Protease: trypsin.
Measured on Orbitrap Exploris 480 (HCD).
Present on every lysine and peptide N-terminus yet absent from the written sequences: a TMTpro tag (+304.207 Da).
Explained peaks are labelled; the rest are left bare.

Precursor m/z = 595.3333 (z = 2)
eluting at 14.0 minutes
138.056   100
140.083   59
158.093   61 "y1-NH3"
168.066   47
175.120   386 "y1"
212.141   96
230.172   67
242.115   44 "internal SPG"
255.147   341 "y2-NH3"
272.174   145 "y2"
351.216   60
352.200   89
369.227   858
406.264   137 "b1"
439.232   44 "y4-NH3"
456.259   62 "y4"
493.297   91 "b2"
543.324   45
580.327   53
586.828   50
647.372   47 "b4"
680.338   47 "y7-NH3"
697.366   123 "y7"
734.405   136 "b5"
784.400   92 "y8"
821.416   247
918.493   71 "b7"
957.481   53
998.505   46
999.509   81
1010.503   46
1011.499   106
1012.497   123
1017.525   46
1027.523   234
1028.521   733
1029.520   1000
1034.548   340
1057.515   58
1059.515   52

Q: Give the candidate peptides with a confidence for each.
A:
1. TSPGSPSPR - 99%

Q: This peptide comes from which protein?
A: LIM domain only 7 (Lmo7, A0AAQ4VMW3), residues 1612 to 1620.